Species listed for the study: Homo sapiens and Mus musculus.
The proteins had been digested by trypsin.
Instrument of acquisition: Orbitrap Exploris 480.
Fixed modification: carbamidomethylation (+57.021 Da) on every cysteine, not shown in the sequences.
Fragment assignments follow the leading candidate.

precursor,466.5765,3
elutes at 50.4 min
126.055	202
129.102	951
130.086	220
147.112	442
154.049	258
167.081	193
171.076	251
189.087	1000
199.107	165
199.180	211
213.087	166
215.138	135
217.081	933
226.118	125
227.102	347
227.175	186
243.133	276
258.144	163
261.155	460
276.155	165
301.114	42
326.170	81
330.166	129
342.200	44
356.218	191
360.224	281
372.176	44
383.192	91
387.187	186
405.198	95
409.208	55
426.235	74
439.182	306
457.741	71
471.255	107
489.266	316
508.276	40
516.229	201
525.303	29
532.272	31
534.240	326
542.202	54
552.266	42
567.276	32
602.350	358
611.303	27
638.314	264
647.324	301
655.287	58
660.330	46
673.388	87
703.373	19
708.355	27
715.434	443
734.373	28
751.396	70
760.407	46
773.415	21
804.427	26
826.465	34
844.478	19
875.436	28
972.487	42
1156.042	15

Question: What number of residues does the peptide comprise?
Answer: Residues: 12.

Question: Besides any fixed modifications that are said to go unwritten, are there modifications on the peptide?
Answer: No, none to report.

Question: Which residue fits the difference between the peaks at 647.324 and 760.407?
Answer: gap=113.083; residue=leucine or isoleucine (L/I); residue mass=113.084

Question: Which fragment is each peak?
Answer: 129.102 [y1-H2O] | 130.086 [y1-NH3] | 147.112 [y1] | 258.144 [y2-H2O] | 276.155 [y2] | 326.170 [internal-PDI] | 342.200 [internal-DIL] | 356.218 [internal-ILE] | 372.176 [internal-LEE] | 387.187 [y3-H2O] | 405.198 [y3] | 409.208 [b4-NH3] | 426.235 [b4] | 439.182 [internal-PEPD] | 516.229 [y4-H2O] | 534.240 [y4] | 552.266 [internal-PEPDI] | 638.314 [b6] | 647.324 [y5] | 734.373 [b7-NH3] | 751.396 [b7] | 760.407 [y6] | 875.436 [y7] | 972.487 [y8]

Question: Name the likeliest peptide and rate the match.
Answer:
1. AKPEPDILEEEK (near certain)
Looks chimeric with: SELLEVNK/2 at m/z 466.26, with 217.081 [b2] | 261.155 [y2] | 330.166 [b3] | 360.224 [y3] | 489.266 [y4] | 602.350 [y5] | 715.434 [y6] | 844.478 [y7]